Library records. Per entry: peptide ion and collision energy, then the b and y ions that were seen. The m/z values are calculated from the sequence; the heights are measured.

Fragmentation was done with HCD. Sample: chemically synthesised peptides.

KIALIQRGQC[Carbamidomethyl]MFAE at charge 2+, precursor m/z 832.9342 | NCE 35
148.060(649) [y1]
219.098(451) [y2]
242.186(386) [b2]
313.223(372) [b3]
366.166(161) [y3]
426.307(279) [b4]
504.819(134) [b9++]
539.392(134) [b5]
584.835(731) [b10++]
650.355(476) [b11++]
667.450(91) [b6]
723.889(290) [b12++]
759.408(130) [b13++]
823.551(161) [b7]
880.573(132) [b8]
998.418(394) [y8]
1008.631(327) [b9]
1126.477(772) [y9]
1168.662(150) [b10]
1239.561(913) [y10]
1299.702(142) [b11]
1352.645(406) [y11]
1423.682(1000) [y12]
1536.766(166) [y13]

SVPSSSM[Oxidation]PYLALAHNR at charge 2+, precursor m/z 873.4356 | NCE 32
175.119(33) [y1]
289.162(70) [y2]
426.221(87) [y3]
497.258(133) [y4]
527.793(73) [y9++]
601.311(19) [y10++]
610.342(107) [y5]
681.379(189) [y6]
731.859(58) [y13++]
780.385(549) [y14++]
794.463(102) [y7]
957.526(37) [y8]
1054.579(1000) [y9]
1201.615(83) [y10]
1288.647(65) [y11]
1375.679(30) [y12]
1462.711(23) [y13]
1559.763(26) [y14]

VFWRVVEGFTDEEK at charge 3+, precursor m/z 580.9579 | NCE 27
147.113(39) [y1]
247.144(106) [b2]
276.155(34) [y2]
295.166(11) [b4++]
311.140(8) [y5++]
344.700(30) [b5++]
384.674(9) [y6++]
394.234(11) [b6++]
405.198(27) [y3]
458.756(12) [b7++]
487.266(13) [b8++]
520.225(44) [y4]
589.325(31) [b4]
621.273(130) [y5]
654.825(49) [y11++]
688.393(84) [b5]
747.865(1000) [y12++]
768.341(44) [y6]
787.461(64) [b6]
821.399(458) [y13++]
825.362(160) [y7]
916.504(47) [b7]
954.405(124) [y8]
973.525(47) [b8]
1120.594(10) [b9]

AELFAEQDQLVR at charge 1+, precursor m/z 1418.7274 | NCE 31
175.119(311) [y1]
201.087(43) [b2]
274.187(43) [y2]
314.171(76) [b3]
387.271(60) [y3]
461.239(59) [b4]
515.330(1000) [y4]
532.277(47) [b5]
630.357(43) [y5]
661.319(73) [b6]
758.416(282) [y6]
789.378(46) [b7]
887.458(20) [y7]
904.405(78) [b8]
958.495(36) [y8]
1032.463(87) [b9]
1105.564(31) [y9]
1145.547(67) [b10]
1218.648(270) [y10]
1244.616(26) [b11]

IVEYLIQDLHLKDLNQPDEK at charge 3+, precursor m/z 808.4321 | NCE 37
147.113(103) [y1]
213.160(729) [b2]
276.155(350) [y2]
342.202(359) [b3]
391.182(110) [y3]
488.235(1000) [y4]
505.266(140) [b4]
616.294(61) [y5]
618.350(31) [b5]
668.846(77) [y11++]
725.388(88) [y12++]
730.337(108) [y6]
782.902(64) [y13++]
843.421(162) [y7]
846.931(83) [y14++]
903.473(174) [y15++]
958.448(174) [y8]
960.015(82) [y16++]
968.531(21) [b16++]
1041.547(73) [y17++]
1086.543(245) [y9]
1106.068(64) [y18++]
1155.602(23) [y19++]
1199.627(160) [y10]
1336.686(173) [y11]
1449.770(45) [y12]
1564.797(61) [y13]
1692.855(20) [y14]
1805.939(14) [y15]

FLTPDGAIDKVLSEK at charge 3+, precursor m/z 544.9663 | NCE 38
147.113(531) [y1]
261.160(997) [b2]
276.155(229) [y2]
352.221(84) [y6++]
362.207(143) [b3]
363.187(729) [y3]
409.735(59) [y7++]
466.277(67) [y8++]
476.271(700) [y4]
501.795(22) [y9++]
530.306(469) [y10++]
575.340(467) [y5]
579.314(20) [b11++]
587.819(327) [y11++]
636.346(1000) [y12++]
686.870(235) [y13++]
703.435(409) [y6]
818.462(706) [y7]
931.546(455) [y8]
1002.583(127) [y9]
1059.604(420) [y10]
1157.620(45) [b11]
1174.631(449) [y11]
1271.684(87) [y12]

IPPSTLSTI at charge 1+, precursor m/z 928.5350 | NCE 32
211.144(194) [b2]
233.150(9) [y2]
308.197(21) [b3]
320.182(11) [y3]
395.229(21) [b4]
496.277(231) [b5]
609.361(128) [b6]
621.345(10) [y6]
696.393(30) [b7]
718.398(84) [y7]
797.440(133) [b8]
815.451(1000) [y8]

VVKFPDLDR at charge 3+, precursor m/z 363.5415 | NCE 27
175.119(144) [y1]
199.144(45) [b2]
202.119(6) [y3++]
290.146(79) [y2]
308.158(132) [y5++]
327.239(12) [b3]
343.697(4) [b6++]
381.693(64) [y6++]
403.230(276) [y3]
445.740(223) [y7++]
474.307(51) [b4]
495.274(88) [y8++]
518.257(135) [y4]
615.310(1000) [y5]
686.387(8) [b6]
762.378(608) [y6]
890.473(13) [y7]

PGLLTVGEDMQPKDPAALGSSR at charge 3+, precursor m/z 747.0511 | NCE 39
155.081(661) [b2]
175.119(125) [y1]
262.151(18) [y2]
268.166(493) [b3]
349.183(19) [y3]
379.711(13) [y8++]
381.250(66) [b4]
406.204(90) [y4]
482.297(17) [b5]
501.272(12) [y10++]
519.289(68) [y5]
549.799(44) [y11++]
590.326(68) [y6]
661.363(41) [y7]
758.416(1000) [y8]
829.894(22) [y16++]
873.442(114) [y9]
879.428(17) [y17++]
882.457(25) [b9]
929.952(12) [y18++]
1001.537(29) [y10]
1098.590(252) [y11]
1226.649(12) [y12]
1357.689(16) [y13]
1472.716(9) [y14]
1658.780(9) [y16]

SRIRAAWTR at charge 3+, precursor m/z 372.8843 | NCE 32
175.119(1000) [y1]
244.140(102) [b2]
257.166(120) [b4++]
276.167(243) [y2]
380.714(86) [y6++]
437.256(342) [y7++]
462.246(471) [y3]
533.283(213) [y4]
604.320(217) [y5]

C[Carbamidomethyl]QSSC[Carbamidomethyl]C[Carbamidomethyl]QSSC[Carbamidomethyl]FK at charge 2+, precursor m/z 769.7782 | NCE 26
147.113(55) [y1]
289.096(626) [b2]
294.181(139) [y2]
376.129(256) [b3]
454.212(92) [y3]
541.244(236) [y4]
628.276(232) [y5]
756.334(118) [y6]
916.365(227) [y7]
1076.396(305) [y8]
1163.428(376) [y9]
1250.460(1000) [y10]

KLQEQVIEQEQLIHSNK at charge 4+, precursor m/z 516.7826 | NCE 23
131.081(8) [y2++]
147.113(59) [y1]
261.156(33) [y2]
314.177(133) [b5++]
348.188(70) [y3]
356.211(22) [y6++]
363.711(107) [b6++]
366.196(22) [y9+++]
370.245(43) [b3]
409.211(19) [y10+++]
420.240(70) [y7++]
420.253(70) [b7++]
446.905(207) [y11+++]
479.928(23) [y12+++]
484.762(121) [y8++]
484.774(121) [b8++]
485.247(162) [y4]
499.287(69) [b4]
548.791(341) [y9++]
598.331(53) [y5]
613.312(1000) [y10++]
627.346(391) [b5]
669.854(733) [y11++]
711.415(41) [y6]
719.388(180) [y12++]
726.414(630) [b6]
839.499(83) [b7]
968.510(51) [y16++]
968.516(51) [y8]
968.541(51) [b8]

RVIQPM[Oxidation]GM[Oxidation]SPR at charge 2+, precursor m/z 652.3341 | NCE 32
175.119(316) [y1]
272.172(729) [y2]
359.204(206) [y3]
369.261(346) [b3]
497.319(1000) [b4]
563.261(197) [y5]
741.408(136) [b6]
807.349(181) [y7]
1032.496(177) [b9]
1147.560(245) [y10]